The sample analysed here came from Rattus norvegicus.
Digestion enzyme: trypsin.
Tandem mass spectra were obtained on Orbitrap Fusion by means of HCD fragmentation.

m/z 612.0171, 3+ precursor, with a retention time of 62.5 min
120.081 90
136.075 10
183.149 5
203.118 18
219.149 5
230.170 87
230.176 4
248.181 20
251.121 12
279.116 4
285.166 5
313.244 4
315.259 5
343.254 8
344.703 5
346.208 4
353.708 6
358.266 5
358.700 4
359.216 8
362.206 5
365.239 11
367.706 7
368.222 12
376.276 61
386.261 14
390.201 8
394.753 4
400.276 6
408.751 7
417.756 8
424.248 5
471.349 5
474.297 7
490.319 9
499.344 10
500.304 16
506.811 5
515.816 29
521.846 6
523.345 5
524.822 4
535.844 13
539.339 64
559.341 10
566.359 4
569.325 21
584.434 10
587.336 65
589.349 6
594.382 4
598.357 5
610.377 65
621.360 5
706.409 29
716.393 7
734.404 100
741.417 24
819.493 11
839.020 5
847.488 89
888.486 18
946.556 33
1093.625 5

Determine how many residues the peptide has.
Residue count: 12.

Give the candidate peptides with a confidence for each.
[+229.1629]-GVNSFLVFMAYK[+229.1629] (99%)

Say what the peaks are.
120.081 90 immonium F
136.075 10 immonium Y
183.149 5 n/a
203.118 18 n/a
219.149 5 n/a
230.170 87 intact tag
230.176 4 n/a
248.181 20 n/a
251.121 12 int. FM-CO
279.116 4 int. FM
285.166 5 n/a
313.244 4 n/a
315.259 5 n/a
343.254 8 n/a
344.703 5 n/a
346.208 4 n/a
353.708 6 n/a
358.266 5 a2
358.700 4 n/a
359.216 8 n/a
362.206 5 n/a
365.239 11 n/a
367.706 7 n/a
368.222 12 n/a
376.276 61 y1
386.261 14 b2
390.201 8 n/a
394.753 4 n/a
400.276 6 n/a
408.751 7 n/a
417.756 8 n/a
424.248 5 n/a
471.349 5 n/a
474.297 7 n/a
490.319 9 n/a
499.344 10 n/a
500.304 16 b3
506.811 5 n/a
515.816 29 n/a
521.846 6 n/a
523.345 5 n/a
524.822 4 n/a
535.844 13 n/a
539.339 64 y2
559.341 10 a4
566.359 4 n/a
569.325 21 b4-H2O
584.434 10 n/a
587.336 65 b4
589.349 6 n/a
594.382 4 n/a
598.357 5 n/a
610.377 65 y3
621.360 5 n/a
706.409 29 a5
716.393 7 b5-H2O
734.404 100 b5
741.417 24 y4
819.493 11 a6
839.020 5 n/a
847.488 89 b6
888.486 18 y5
946.556 33 b7
1093.625 5 b8

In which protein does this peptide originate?
Dihydropyrimidinase-related protein 4 (Dpysl4, Q62951), residues 152 to 163.

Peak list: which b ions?
b2, b3, b4, b5, b6, b7 and b8.

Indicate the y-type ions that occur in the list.
y1, y2, y3, y4 and y5.

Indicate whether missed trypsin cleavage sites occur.
Missed cleavages: none.